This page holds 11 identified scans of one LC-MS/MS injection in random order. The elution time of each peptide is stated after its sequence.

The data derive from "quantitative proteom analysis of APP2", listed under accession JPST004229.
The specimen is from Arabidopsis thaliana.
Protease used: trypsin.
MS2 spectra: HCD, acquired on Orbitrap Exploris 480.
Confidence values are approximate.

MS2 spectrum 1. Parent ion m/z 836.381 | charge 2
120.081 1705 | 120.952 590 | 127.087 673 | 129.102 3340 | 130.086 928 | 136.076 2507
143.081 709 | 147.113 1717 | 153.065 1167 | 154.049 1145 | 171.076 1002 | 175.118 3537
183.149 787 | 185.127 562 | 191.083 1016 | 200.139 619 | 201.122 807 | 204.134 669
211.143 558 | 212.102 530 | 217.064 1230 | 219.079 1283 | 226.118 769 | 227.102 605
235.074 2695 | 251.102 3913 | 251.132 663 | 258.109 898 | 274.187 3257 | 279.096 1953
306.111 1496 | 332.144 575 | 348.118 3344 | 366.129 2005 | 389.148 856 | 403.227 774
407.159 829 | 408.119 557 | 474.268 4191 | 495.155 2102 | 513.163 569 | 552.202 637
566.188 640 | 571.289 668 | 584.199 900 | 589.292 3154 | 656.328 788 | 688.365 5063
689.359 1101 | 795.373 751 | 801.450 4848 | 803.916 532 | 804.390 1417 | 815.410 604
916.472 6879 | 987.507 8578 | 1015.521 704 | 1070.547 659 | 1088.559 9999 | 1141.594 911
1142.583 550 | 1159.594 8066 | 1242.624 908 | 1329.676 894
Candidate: DYSM(+15.99)ATADIVDAEVR
Reliability: confident
Close rivals: none in contention
Fragment matches:
- 1088.559: y10+
- 987.507: y9+
- 1159.594: y11+
- 916.472: y8+
- 688.365: y6+
- 801.450: y7+
- 474.268: y4+
- 251.102: a2+
- 175.118: y1+
- 348.118: b3-H2O+
- 274.187: y2+
- 589.292: y5+
- 235.074: int SM(+15.99)
- 136.076: immonium Y
- 495.155: b4-H2O+
- 366.129: b3+
- 279.096: b2+
- 306.111: int SM(+15.99)A
- 219.079: int M(+15.99)A
- 217.064: int SM(+15.99)-H2O
- 191.083: int M(+15.99)A-CO
- 1141.594: y11-H2O+
- 1242.624: y12-CH4SO+
- 584.199: b5+
- 407.159: int SM(+15.99)AT
- 403.227: y3+
- 571.289: y5-H2O+
- 1070.547: y10-H2O+
- 566.188: b5-H2O+
- 513.163: b4+
- 1142.583: y11-NH3+
Eluted at 44.1 min

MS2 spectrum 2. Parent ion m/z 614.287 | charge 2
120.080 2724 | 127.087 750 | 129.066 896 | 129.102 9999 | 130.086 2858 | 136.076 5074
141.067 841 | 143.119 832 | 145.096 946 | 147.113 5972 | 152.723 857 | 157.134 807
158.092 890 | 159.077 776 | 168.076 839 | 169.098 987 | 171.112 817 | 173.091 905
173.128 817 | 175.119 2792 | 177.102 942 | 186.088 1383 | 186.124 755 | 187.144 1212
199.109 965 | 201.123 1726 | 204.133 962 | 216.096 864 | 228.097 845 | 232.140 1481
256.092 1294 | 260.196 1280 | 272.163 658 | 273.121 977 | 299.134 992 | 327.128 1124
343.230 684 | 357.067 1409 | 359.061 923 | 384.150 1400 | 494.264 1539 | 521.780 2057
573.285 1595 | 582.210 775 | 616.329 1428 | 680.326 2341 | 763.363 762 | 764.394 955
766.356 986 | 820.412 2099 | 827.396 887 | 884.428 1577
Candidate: QGSAGFADSM(+15.99)LK
Reliability: confident
Close rivals: none in contention
Fragment matches:
- 129.102: y1-H2O+
- 147.113: y1+
- 130.086: y1-NH3+
- 120.080: immonium F
- 680.326: y6+
- 884.428: y8+
- 494.264: y4+
- 616.329: y6-CH4SO+
- 384.150: b5-NH3+
- 186.088: b2+
- 256.092: b3-NH3+
- 260.196: y2+
- 327.128: b4-NH3+
- 273.121: b3+
- 158.092: a2+
- 827.396: y7+
- 216.096: int GSA
- 168.076: b2-H2O+
Eluted at 25.2 min

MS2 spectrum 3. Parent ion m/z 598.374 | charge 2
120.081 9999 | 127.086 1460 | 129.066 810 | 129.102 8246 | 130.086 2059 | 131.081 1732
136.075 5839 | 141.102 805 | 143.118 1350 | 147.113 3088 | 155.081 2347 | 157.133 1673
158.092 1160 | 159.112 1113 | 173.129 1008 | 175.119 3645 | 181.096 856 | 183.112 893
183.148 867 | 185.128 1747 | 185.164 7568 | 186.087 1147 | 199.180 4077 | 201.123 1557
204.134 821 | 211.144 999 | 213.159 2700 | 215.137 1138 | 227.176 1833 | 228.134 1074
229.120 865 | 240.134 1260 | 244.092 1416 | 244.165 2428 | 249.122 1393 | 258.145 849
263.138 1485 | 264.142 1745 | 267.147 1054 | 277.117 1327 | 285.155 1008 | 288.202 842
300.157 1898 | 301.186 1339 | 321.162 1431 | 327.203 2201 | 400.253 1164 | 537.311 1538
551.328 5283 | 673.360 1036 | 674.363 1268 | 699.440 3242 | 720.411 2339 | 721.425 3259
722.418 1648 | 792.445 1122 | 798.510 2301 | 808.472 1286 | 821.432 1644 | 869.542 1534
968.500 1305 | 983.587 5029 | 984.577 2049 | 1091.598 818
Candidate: VINAVSVIVGPK
Reliability: confident
Close rivals: none in contention
Fragment matches:
- 129.102: y1-H2O+
- 185.164: a2+
- 983.587: y10+
- 699.440: y7+
- 147.113: y1+
- 213.159: b2+
- 244.165: y2+
- 798.510: y8+
- 327.203: b3+
- 130.086: y1-NH3+
- 869.542: y9+
- 301.186: y3+
- 240.134: int AVS-H2O
- 400.253: y4+
- 285.155: int NAV
- 258.145: int AVS
Eluted at 45.1 min

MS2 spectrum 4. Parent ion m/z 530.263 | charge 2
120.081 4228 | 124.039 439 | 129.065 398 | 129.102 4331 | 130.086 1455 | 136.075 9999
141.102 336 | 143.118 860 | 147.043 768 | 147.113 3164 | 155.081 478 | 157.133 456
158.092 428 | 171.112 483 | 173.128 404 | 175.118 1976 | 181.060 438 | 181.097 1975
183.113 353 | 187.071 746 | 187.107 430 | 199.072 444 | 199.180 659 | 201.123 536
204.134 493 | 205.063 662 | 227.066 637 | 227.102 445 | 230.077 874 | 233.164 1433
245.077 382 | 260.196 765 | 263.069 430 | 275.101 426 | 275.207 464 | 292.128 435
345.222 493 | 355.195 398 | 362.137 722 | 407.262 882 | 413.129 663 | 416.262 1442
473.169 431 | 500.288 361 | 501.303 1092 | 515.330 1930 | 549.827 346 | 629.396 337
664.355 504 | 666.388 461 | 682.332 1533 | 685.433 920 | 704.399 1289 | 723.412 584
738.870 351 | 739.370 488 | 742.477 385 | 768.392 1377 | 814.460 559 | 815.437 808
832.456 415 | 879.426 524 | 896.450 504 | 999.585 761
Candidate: YQDM(+15.99)VFLK
Reliability: confident
Close rivals: none in contention
Fragment matches:
- 136.075: immonium Y
- 129.102: y1-H2O+
- 120.081: immonium F
- 147.113: y1+
- 130.086: y1-NH3+
- 768.392: y6+
- 704.399: y6-CH4SO+
- 407.262: y3+
- 260.196: y2+
- 362.137: int DM(+15.99)V
- 879.426: y7-NH3+
- 896.450: y7+
- 292.128: b2+
- 275.101: b2-NH3+
- 832.456: y7-CH4SO+
Looks chimeric with: EDEGLVAGIR, charge 2, m/z 529.78; its peaks: y1+ 175.118, b2+ 245.077, y3+ 345.222, y4+ 416.262, y5+ 515.330, y7+ 685.433
Eluted at 33.2 min

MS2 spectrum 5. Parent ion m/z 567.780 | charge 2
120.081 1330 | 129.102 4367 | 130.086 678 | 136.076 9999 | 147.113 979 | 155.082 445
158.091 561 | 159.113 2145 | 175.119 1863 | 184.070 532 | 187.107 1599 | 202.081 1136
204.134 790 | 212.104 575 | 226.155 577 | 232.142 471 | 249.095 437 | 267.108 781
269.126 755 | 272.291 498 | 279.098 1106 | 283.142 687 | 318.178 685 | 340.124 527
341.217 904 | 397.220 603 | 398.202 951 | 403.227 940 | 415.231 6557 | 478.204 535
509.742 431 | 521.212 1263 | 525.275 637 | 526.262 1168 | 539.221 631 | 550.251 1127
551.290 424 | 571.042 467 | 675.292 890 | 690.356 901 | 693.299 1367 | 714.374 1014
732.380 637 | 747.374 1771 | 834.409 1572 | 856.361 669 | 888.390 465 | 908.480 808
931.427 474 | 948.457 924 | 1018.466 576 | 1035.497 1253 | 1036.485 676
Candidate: VSNSGFQPNGK
Reliability: confident
Close rivals: none in contention
Fragment matches:
- 415.231: y4+
- 129.102: y1-H2O+
- 159.113: a2+
- 747.374: y7+
- 187.107: b2+
- 834.409: y8+
- 120.081: immonium F
- 1035.497: y10+
- 526.262: y5-NH3+
- 147.113: y1+
- 398.202: y4-NH3+
- 948.457: y9+
- 690.356: y6+
- 204.134: y2+
- 269.126: int PNG
- 283.142: b3-H2O+
- 318.178: y3+
- 130.086: y1-NH3+
- 397.220: y4-H2O+
- 1018.466: y10-NH3+
- 931.427: b9+
Eluted at 13.4 min

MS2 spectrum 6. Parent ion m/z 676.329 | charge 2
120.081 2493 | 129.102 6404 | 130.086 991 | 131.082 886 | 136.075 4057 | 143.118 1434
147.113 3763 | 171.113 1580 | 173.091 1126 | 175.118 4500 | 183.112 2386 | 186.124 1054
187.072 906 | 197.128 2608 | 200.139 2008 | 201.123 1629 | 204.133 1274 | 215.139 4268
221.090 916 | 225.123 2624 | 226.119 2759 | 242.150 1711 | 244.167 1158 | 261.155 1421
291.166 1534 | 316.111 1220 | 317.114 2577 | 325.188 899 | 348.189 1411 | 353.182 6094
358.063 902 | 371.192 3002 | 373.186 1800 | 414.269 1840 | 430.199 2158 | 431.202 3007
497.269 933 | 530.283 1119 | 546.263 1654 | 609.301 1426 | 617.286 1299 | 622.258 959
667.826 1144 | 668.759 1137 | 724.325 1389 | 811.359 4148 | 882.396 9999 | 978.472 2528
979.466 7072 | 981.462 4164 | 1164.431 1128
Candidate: ELQVASDNFSNK
Reliability: confident
Close rivals: none in contention
Fragment matches:
- 882.396: y8+
- 129.102: y1-H2O+
- 353.182: b3-H2O+
- 215.139: a2+
- 981.462: y9+
- 811.359: y7+
- 147.113: y1+
- 371.192: b3+
- 225.123: b2-H2O+
- 120.081: immonium F
- 242.150: int LQ
- 546.263: y10-H2O++
- 171.113: int VA
- 143.118: int VA-CO
- 609.301: y5+
- 261.155: y2+
- 348.189: y3+
- 724.325: y6+
- 130.086: y1-NH3+
Eluted at 29.4 min

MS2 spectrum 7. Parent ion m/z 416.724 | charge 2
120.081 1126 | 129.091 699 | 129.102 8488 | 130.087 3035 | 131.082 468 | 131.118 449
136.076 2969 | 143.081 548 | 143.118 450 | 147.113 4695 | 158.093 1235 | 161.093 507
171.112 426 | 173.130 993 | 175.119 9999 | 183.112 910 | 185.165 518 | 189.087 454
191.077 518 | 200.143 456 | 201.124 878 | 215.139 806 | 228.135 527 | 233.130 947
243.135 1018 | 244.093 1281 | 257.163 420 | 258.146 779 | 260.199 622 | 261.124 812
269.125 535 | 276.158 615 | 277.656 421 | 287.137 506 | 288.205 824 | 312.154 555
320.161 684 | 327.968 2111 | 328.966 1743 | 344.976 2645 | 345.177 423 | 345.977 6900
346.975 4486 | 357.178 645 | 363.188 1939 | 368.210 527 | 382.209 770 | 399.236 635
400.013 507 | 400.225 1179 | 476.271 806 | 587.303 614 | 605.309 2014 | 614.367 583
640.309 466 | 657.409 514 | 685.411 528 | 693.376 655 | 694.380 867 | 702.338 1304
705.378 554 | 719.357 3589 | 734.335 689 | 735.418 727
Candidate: INELSEK
Reliability: confident
Close rivals: none in contention
Fragment matches:
- 129.102: y1-H2O+
- 147.113: y1+
- 719.357: y6+
- 130.087: y1-NH3+
- 605.309: y5+
- 363.188: y3+
- 702.338: y6-NH3+
- 476.271: y4+
- 258.146: y2-H2O+
- 357.178: b3+
- 276.158: y2+
- 587.303: y5-H2O+
- 228.135: b2+
- 200.143: a2+
- 345.177: y3-H2O+
Eluted at 11.7 min

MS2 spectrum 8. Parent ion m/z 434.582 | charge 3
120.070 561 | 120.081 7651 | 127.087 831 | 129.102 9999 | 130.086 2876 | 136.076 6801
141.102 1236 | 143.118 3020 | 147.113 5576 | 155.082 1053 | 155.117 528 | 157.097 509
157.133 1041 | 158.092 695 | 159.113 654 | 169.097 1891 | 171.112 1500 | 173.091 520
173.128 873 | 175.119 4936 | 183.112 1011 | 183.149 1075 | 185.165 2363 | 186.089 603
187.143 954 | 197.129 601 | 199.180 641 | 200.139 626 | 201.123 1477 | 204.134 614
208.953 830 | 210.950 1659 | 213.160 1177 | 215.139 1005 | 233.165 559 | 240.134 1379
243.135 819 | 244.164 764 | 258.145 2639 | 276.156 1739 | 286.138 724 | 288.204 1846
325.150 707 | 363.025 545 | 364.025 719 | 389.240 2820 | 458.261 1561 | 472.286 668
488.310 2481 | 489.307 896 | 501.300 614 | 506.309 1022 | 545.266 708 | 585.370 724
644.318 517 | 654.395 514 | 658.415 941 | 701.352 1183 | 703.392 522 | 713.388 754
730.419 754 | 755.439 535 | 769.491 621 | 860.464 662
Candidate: KTEVADGLVLEK
Reliability: confident
Close rivals: none in contention
Fragment matches:
- 129.102: y1-H2O+
- 147.113: y1+
- 130.086: y1-NH3+
- 389.240: y3+
- 258.145: y2-H2O+
- 488.310: y4+
- 276.156: y2+
- 458.261: b4+
- 701.352: b7+
- 658.415: y6+
- 286.138: int VAD
- 755.439: y7-H2O+
- 644.318: b6+
Eluted at 31.1 min

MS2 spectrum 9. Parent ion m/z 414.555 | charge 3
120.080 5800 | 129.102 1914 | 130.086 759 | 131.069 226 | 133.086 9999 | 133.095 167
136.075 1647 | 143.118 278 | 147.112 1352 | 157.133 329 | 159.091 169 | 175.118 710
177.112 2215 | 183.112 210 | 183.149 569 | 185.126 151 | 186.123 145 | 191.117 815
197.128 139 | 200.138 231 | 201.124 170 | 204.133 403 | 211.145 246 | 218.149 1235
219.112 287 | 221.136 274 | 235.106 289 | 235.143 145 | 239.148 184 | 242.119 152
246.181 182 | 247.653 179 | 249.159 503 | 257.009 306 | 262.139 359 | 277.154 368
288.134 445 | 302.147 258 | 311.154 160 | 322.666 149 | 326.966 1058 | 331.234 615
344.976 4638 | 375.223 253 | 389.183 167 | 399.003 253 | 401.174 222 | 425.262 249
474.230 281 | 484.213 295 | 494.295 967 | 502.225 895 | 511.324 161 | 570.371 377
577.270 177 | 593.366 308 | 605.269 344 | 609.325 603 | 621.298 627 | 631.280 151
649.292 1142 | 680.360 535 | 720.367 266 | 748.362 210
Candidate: ERDTFVYLAK
Reliability: confident
Close rivals: none in contention
Fragment matches:
- 120.080: immonium F
- 129.102: y1-H2O+
- 136.075: immonium Y
- 147.112: y1+
- 218.149: y2+
- 649.292: b5+
- 494.295: y4+
- 502.225: b4+
- 130.086: y1-NH3+
- 621.298: a5+
- 331.234: y3+
- 593.366: y5+
- 484.213: b4-H2O+
- 474.230: a4+
- 720.367: a6+
- 200.138: y2-H2O+
- 401.174: b3+
- 748.362: b6+
- 247.653: y4++
- 201.124: y2-NH3+
- 631.280: b5-H2O+
Eluted at 33.3 min

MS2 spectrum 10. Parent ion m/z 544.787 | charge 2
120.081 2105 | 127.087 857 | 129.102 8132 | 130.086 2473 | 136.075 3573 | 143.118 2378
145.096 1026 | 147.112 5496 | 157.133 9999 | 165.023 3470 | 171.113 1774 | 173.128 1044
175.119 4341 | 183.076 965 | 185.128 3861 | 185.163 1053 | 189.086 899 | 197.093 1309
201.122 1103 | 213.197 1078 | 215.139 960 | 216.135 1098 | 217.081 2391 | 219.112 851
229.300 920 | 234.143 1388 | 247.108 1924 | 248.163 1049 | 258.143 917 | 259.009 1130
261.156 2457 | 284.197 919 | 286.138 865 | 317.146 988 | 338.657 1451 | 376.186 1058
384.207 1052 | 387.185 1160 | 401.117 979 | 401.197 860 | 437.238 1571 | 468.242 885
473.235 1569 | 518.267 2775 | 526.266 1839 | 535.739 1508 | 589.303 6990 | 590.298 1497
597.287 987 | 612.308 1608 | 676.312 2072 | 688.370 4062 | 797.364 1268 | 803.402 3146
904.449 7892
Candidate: AITDVATNQR
Reliability: confident
Close rivals: none in contention
Fragment matches:
- 157.133: a2+
- 904.449: y8+
- 589.303: y5+
- 175.119: y1+
- 688.370: y6+
- 185.128: b2+
- 803.402: y7+
- 518.267: y4+
- 387.185: int TDVA
- 286.138: int DVA
- 401.197: b4+
Eluted at 19.9 min

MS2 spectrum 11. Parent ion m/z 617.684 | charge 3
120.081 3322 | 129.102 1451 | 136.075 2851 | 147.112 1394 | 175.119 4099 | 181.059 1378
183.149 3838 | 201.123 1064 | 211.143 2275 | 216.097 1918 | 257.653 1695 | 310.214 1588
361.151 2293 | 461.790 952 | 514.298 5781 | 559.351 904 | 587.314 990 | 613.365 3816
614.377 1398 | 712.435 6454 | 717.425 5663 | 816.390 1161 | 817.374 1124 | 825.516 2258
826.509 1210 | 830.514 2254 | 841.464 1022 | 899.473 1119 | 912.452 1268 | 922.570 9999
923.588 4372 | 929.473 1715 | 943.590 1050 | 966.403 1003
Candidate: VNM(+15.99)ILDNLPLVVPIER
Reliability: confident
Close rivals: none in contention
Fragment matches:
- 922.570: y8+
- 712.435: y6+
- 514.298: y4+
- 175.119: y1+
- 183.149: int LP-CO
- 613.365: y5+
- 361.151: b3+
- 211.143: int LP
- 825.516: y7+
- 929.473: b8+
- 257.653: y4++
- 310.214: int PLV
- 912.452: b8-NH3+
- 816.390: b7+
- 587.314: b5+
- 461.790: y8++
Eluted at 56.3 min